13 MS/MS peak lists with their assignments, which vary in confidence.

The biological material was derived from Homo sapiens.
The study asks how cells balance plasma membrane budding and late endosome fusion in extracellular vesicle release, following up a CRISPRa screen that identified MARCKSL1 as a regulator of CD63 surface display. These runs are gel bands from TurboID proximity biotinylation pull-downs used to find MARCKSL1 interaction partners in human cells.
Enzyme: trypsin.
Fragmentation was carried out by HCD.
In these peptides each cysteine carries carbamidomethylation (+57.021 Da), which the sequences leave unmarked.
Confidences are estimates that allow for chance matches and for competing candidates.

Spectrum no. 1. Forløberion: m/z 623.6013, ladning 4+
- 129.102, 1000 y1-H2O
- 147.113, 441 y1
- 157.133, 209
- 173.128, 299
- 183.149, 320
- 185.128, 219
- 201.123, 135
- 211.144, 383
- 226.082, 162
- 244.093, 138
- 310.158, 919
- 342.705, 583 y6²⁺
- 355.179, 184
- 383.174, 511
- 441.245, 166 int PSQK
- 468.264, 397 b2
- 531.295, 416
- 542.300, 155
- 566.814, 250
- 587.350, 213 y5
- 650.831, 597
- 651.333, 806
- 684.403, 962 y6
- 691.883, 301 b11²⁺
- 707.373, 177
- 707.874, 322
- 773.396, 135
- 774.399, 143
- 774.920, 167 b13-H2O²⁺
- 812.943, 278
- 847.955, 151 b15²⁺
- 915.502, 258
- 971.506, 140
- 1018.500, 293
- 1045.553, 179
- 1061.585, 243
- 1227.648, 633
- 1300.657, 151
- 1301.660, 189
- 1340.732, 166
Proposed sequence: LK[+226.0776]PPTLIHGQAPSAGLPSQKPK
Chance of being right: 40%

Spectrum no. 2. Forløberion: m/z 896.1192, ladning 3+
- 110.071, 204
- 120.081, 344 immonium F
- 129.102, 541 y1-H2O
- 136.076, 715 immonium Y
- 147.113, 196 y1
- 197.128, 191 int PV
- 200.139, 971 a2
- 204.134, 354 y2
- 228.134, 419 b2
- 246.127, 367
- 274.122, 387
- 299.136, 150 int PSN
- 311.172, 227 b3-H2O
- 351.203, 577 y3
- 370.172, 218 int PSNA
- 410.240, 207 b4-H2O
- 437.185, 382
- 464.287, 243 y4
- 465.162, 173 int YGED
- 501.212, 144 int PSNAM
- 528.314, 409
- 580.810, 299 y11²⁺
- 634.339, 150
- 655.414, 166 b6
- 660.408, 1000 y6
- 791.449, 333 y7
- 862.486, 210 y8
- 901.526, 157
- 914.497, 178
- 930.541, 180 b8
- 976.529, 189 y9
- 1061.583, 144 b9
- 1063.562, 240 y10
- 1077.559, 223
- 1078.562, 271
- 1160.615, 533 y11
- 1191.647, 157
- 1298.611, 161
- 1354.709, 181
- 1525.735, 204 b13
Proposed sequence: NITVKVQFMYGEDPSNAMPVIFGK at M+1
Chance of being right: 99%

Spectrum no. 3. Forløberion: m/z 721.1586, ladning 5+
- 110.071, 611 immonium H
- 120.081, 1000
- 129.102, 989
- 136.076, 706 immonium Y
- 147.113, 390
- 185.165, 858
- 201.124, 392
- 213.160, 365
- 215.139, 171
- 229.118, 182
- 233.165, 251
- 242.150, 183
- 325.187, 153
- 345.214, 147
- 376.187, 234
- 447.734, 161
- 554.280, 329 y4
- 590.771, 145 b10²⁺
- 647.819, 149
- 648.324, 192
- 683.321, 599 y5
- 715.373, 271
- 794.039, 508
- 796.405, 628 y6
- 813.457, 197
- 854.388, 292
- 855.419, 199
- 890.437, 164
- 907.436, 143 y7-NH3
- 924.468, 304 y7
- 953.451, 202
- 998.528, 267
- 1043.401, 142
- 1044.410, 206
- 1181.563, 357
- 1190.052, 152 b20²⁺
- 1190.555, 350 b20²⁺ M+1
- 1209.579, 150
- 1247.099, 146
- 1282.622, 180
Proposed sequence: EAMTRHPVEELLDSYHNQVELALQIENQHR at M+2
Chance of being right: 45%
Other possibilities: EAMTRHPVEELLDSYHN[+0.9840]QVELALQIENQHR at M+1 (10%)

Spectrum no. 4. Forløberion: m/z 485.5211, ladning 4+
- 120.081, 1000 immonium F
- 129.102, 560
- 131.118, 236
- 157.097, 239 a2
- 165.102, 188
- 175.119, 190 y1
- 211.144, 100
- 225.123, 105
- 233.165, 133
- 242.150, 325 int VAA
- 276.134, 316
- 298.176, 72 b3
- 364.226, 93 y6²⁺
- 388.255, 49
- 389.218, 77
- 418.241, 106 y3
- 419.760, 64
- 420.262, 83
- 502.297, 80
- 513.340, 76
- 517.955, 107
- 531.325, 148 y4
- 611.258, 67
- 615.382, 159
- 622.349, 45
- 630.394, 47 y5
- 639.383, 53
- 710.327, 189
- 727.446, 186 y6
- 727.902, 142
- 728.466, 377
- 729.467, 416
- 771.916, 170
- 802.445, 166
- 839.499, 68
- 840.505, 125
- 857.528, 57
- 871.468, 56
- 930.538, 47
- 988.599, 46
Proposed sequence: SPLVAAM[+15.9949]QHFLPVLKDR at M+1
Chance of being right: 90%

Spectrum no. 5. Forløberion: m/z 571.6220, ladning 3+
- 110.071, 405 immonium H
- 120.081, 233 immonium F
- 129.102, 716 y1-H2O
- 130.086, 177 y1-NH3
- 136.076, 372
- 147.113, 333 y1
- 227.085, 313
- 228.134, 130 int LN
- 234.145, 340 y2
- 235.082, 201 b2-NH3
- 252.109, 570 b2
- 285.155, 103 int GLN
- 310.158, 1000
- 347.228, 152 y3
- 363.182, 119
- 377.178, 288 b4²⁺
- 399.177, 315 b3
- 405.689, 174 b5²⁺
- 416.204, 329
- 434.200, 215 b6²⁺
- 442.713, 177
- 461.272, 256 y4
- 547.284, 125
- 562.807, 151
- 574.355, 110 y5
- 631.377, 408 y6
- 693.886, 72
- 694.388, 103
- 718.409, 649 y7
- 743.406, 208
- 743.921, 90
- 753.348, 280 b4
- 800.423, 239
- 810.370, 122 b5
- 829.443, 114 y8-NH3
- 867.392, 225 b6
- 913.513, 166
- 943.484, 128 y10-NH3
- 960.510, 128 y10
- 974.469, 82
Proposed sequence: NHFK[+226.0776]GGQSGLNLSK
Chance of being right: 90%

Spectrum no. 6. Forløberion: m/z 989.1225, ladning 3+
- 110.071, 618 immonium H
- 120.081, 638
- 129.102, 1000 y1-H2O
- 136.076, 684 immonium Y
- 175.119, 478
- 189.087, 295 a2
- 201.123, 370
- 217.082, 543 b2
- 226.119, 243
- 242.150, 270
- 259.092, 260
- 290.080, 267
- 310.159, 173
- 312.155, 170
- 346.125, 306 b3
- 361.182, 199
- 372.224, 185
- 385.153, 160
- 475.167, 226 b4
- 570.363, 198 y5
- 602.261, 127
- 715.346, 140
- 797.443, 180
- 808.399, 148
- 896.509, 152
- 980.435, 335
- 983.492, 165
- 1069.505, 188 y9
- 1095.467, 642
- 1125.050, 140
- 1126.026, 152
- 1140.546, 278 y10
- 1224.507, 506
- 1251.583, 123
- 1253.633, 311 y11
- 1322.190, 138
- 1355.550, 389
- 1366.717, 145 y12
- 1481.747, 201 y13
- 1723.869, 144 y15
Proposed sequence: SEEELEDYM[+15.9949]VEIDILASCDHPNIVK at M+1
Chance of being right: 90%

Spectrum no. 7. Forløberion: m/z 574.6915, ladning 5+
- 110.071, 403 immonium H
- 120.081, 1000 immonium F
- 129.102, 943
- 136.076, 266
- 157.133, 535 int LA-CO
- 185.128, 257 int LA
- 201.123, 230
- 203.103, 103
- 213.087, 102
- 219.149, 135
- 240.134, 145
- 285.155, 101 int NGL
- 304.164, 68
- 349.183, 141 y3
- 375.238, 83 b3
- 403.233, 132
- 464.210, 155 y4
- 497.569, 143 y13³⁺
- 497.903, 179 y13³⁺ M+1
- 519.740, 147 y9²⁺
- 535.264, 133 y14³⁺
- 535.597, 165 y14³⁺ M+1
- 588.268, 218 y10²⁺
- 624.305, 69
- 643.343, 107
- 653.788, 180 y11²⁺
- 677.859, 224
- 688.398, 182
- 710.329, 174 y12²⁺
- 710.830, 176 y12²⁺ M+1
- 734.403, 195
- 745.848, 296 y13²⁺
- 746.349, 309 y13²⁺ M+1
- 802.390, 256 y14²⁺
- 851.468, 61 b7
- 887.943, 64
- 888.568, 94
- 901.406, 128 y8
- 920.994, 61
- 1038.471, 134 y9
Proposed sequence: VKFVFETENGLLALMHHSNHVDSSR at M+2
Chance of being right: 85%

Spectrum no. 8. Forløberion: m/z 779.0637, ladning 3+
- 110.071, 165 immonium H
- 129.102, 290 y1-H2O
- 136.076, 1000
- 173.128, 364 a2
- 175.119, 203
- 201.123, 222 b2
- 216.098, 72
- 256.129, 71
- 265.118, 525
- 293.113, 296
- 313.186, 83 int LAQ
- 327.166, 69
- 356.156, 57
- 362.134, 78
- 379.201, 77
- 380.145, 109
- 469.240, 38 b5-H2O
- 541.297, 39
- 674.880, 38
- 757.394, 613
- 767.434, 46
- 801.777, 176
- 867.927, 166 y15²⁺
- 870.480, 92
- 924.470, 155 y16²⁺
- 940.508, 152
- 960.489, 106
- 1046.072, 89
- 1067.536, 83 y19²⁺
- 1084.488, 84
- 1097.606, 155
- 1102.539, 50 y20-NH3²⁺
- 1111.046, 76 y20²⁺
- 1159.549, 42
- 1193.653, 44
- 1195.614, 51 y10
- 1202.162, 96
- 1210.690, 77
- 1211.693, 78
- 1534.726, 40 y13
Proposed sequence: ISNTAISISDHTALAQFCKEK at M+1
Chance of being right: 90%

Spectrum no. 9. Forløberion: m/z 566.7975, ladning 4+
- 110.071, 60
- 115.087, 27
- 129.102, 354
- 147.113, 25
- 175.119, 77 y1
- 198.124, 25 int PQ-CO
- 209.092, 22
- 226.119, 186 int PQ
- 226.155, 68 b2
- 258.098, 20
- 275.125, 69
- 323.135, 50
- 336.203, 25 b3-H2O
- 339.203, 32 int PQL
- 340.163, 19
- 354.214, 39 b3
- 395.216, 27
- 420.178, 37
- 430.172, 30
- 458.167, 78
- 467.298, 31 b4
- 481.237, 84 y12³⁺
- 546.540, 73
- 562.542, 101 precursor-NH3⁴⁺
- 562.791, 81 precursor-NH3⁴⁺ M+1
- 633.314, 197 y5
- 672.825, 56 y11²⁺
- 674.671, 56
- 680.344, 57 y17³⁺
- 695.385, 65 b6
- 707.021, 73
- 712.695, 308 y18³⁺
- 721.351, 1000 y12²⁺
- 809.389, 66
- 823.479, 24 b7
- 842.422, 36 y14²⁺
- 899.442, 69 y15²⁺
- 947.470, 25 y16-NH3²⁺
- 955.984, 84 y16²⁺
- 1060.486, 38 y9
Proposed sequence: KPQLNNKPQRPSQN[+0.9840]GCQIR
Chance of being right: 95%

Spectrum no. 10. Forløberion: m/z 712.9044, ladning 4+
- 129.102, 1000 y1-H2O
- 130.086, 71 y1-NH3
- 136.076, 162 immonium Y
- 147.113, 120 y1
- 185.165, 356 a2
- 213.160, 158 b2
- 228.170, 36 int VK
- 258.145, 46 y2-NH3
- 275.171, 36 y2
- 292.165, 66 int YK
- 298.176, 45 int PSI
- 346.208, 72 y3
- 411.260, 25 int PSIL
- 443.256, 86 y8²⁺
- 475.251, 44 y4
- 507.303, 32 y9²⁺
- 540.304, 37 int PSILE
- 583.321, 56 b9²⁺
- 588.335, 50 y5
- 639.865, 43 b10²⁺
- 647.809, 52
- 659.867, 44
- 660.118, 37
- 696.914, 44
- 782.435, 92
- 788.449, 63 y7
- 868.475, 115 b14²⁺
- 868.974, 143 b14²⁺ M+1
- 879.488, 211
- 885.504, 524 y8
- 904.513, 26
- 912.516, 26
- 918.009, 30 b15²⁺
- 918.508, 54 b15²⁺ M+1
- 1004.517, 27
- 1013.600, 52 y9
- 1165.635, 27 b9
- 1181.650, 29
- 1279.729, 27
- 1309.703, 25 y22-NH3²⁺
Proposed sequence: LVYKYNRLDIIETNVKPSILEAQK at M+1
Chance of being right: 98%

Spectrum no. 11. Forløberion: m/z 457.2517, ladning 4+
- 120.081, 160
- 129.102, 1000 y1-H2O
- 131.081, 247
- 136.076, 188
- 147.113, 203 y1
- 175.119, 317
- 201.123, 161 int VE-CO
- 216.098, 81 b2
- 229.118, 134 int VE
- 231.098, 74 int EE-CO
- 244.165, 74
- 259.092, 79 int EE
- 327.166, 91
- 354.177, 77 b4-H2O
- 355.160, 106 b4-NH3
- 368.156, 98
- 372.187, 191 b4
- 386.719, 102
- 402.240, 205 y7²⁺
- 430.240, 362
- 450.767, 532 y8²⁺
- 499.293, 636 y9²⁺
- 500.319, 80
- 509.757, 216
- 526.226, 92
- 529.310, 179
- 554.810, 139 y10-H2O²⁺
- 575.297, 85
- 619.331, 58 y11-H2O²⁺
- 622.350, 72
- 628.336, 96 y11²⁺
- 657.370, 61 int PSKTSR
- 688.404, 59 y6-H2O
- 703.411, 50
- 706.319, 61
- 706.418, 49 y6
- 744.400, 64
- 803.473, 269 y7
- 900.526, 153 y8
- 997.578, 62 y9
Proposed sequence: QSGVVVEEPPPSKTSRK at M+1
Chance of being right: 99%

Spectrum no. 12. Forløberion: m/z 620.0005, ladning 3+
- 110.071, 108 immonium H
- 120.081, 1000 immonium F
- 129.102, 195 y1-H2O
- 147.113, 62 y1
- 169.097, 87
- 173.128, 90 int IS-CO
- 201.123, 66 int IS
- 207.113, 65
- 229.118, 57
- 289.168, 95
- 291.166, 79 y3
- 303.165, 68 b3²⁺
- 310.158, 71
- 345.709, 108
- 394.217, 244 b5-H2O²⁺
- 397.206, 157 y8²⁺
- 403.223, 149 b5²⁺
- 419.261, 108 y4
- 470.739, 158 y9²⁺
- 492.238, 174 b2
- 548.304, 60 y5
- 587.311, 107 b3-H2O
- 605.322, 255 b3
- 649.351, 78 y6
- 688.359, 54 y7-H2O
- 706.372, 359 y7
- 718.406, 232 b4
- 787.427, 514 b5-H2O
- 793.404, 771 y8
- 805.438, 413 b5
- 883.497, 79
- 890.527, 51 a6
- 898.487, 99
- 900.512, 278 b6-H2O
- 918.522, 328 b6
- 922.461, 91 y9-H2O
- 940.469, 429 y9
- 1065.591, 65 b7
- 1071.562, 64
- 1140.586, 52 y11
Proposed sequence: HK[+226.0776]IISIFSGTEKGSK
Chance of being right: 90%

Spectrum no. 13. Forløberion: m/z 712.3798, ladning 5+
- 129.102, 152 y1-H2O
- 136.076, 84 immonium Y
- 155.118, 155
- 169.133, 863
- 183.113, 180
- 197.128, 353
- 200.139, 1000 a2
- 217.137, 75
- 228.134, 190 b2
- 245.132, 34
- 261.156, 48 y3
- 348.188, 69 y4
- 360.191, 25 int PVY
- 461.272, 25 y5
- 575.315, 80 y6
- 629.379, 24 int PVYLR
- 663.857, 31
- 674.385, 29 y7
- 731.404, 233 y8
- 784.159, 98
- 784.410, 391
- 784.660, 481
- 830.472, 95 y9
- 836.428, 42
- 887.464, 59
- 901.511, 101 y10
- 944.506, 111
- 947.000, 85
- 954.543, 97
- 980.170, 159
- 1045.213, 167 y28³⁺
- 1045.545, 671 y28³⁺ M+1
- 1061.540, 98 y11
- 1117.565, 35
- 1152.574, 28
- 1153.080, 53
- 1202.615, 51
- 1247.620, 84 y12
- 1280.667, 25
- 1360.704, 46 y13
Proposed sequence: NLPVPVYLRPLDEKDTSMKLWCAVGVNLSGGK at M+1
Chance of being right: 90%